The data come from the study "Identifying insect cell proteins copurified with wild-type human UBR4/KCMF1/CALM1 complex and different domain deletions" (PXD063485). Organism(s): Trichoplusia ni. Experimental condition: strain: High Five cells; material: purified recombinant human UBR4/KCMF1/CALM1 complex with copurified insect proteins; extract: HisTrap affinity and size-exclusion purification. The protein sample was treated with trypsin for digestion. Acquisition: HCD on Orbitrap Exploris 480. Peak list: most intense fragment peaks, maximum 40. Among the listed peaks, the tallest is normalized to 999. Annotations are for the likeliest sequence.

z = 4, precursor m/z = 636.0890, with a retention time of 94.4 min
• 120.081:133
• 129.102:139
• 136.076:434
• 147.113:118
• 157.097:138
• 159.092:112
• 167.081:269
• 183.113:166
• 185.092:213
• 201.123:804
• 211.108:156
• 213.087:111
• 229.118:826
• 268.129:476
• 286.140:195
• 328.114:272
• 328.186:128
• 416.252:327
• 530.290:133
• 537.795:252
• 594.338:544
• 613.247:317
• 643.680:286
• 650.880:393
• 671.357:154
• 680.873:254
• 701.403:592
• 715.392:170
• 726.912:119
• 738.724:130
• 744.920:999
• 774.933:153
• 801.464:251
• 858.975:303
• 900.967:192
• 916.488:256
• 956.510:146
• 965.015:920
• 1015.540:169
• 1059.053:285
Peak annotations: 147.113 -> y(1), 416.252 -> y(6)^2+, 537.795 -> y(8)^2+, 594.338 -> y(9)^2+, 650.880 -> y(10)^2+, 701.403 -> y(11)^2+, 744.920 -> y(12)^2+, 801.464 -> y(13)^2+, 858.975 -> y(14)^2+, 916.488 -> y(15)^2+, 965.015 -> y(16)^2+, 643.680 -> y(16)^3+, 1015.540 -> y(17)^2+, 1059.053 -> y(18)^2+, 738.724 -> y(19)^3+, 229.118 -> b(2), 328.186 -> b(3), 129.102 -> y(1)-18, 956.510 -> y(16)-17^2+, 211.108 -> b(2)-18, 201.123 -> a(2), 157.097 -> PS-28 internal, 167.081 -> PS-18 internal, 185.092 -> PS internal, 213.087 -> PD internal, 268.129 -> PST-18 internal, 286.140 -> PST internal, 328.114 -> PDD internal, 613.247 -> PSTPDD internal
Match: EVVPSTPDDLSTLLQDC[Carbamidomethyl]RLVRK
Estimated probability: 99%
Explained intensity: 83%; Cleavages seen: 15 of 21; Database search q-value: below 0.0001; Organism: Trichoplusia ni; Observed mass: 2540.327 Da